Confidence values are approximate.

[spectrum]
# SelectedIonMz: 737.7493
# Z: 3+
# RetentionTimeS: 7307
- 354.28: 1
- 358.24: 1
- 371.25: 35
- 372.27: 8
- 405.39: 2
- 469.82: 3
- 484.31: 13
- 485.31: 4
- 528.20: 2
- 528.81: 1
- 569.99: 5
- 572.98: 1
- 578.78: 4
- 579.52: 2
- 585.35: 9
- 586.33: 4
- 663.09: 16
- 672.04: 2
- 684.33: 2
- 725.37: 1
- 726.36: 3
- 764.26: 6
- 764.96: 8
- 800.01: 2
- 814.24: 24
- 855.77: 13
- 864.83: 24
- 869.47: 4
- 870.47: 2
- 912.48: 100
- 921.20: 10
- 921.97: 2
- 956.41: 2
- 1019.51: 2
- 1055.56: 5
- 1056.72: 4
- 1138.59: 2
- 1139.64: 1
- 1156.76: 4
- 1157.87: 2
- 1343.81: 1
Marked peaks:
* 358.24 = b1
* 371.25 = y3
* 372.27 = y3 isotope
* 484.31 = y4
* 485.31 = y4 isotope
* 585.35 = y5
* 586.33 = y5 isotope
* 663.09 = b10-H2O²⁺
* 726.36 = b5
* 764.26 = b12²⁺
* 814.24 = b13²⁺
* 855.77 = b14-H2O²⁺
* 864.83 = b14²⁺
* 869.47 = y8
* 870.47 = y8 isotope
* 912.48 = b15-H2O²⁺
* 921.20 = b15²⁺
Likeliest peptide: [+229.1629]-QPATVTEVTWQGVTIPVR (confident)
Formula: C97[13C]4H164N25[15N]O29
Precursor mass error: -0.1 ppm
Matched intensity: 82%
Protein match: Signal recognition particle subunit SRP68 (PAPYR_11330, A0ABQ8U6U6)
Order not shown by the fragments: P2-V5, T6-W10, Q11-G12, P16-R18

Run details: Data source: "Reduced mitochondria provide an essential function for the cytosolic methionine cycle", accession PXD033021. The specimen is from Paratrimastix pyriformis. Sample details: material: cells; tmt channels: differential centrifugation subcellular fractions (LOPIT). Proteolytic enzyme: trypsin. Mass spectrometer Orbitrap Fusion, fragmentation CID. MS2 resolution: low (0.5 m/z tolerance).